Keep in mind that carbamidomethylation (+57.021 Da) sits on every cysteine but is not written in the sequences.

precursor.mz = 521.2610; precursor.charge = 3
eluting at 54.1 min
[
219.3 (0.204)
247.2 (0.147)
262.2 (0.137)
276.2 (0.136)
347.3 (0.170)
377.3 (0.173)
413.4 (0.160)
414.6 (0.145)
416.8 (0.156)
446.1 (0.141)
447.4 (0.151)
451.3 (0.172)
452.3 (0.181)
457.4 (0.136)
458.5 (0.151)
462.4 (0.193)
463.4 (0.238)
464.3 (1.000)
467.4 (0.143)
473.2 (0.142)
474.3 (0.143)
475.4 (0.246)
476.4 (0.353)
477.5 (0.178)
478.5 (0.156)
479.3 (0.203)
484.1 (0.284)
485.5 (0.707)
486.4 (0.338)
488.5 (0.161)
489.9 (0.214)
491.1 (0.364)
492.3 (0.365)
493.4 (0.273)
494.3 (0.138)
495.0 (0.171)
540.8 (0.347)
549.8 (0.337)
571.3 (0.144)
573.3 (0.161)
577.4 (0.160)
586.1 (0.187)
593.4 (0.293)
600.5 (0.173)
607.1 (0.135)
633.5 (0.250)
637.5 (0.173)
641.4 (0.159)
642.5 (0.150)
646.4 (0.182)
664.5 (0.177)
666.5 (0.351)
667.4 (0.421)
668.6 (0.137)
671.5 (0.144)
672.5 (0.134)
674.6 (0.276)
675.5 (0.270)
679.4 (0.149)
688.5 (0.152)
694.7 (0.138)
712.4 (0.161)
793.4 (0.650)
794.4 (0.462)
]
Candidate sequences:
- VLEAVEAADSISDSR | firm
Monoisotopic mass: 1560.7631 Da
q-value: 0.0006
From protein: Acetyl-CoA carboxylase, isoform A (Acc, A1Z784)
Residues whose order the peaks leave open: V1-A4, V5-E6, A8-D9, S14-R15
Ion assignments: 262.2 [y2], 377.3 [y3], 413.4 [b4], 464.3 [y4], 540.8 [b11-H2O++], 549.8 [b11++], 577.4 [y5], 593.4 [b12++], 641.4 [b6], 664.5 [y6], 712.4 [b7]

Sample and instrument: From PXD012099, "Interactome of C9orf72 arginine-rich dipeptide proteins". Origin (species): Drosophila melanogaster. Recorded for this sample: material: brain (adult neurons); genotype: elavGS-driven polyPR (90-100 repeats) with GSTAP tag; treatment: bait: polyPR; extract: tandem affinity purification (GSTAP). Digestion enzyme: trypsin. Which instrument and fragmentation? LTQ Orbitrap Velos and CID. MS2 resolution: low (0.5 m/z tolerance).